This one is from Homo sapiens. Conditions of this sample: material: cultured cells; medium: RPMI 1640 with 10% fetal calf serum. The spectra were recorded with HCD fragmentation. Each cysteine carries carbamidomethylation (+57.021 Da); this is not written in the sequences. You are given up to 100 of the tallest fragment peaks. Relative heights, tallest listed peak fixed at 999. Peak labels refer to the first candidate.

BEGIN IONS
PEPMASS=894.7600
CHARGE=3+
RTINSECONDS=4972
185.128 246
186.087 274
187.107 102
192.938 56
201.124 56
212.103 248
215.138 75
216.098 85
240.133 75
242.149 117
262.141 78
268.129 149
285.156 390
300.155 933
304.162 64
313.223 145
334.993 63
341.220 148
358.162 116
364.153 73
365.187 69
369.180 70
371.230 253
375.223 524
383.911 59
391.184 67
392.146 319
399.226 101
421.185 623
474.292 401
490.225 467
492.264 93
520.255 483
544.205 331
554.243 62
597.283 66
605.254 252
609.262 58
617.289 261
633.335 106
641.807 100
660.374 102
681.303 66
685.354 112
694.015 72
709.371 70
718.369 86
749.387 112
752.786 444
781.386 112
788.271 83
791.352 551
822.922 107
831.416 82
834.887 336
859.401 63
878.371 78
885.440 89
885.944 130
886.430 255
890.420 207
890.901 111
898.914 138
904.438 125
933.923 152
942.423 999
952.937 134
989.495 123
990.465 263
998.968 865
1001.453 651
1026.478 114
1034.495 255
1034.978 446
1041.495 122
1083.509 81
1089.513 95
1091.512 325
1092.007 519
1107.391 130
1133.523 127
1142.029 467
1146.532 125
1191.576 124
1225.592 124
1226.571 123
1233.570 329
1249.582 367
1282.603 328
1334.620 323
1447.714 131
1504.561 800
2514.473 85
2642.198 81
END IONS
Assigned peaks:
* 304.162 = y2+ +ER
* 490.225 = y4+ +GE
* 605.254 = y5+ +D
* 791.352 = y7+ +SV
* 904.438 = y8+ +L
* 1041.495 = y9+ +H
* 1225.592 = y11+ +PS
* 1282.603 = y12+ +G
* 641.807 = y12++
* 834.887 = y16++
* 898.914 = y17++ +Q
* 942.423 = y18++ +S
* 998.968 = y19++ +L
* 1034.495 = y20++ +A
* 1091.512 = y21++ +N
* 1142.029 = y22++ +T
* 1191.576 = y23++ +V
* 185.128 = b2+ +LA
* 300.155 = b3+ +D
* 399.226 = b4+ +V
* 685.354 = b7+ +TNA
* 989.495 = b20++
* 886.430 = y8-H2O+
* 933.923 = y18-NH3++
* 990.465 = y19-NH3++
* 1133.523 = y22-NH3++
* 597.283 = b6-NH3+
* 371.230 = a4+
* 1092.007 = y21++ iso1
Possible sequences:
  LADVTNALSQSNGQGPSHLSVDGEER with an M+1 precursor - highly likely, 90%
Intensity explained: 43%
Species: Homo sapiens
Residues the ladder does not order: L1-A2, S11-Q14, P16-S17, G23-E24, E25-R26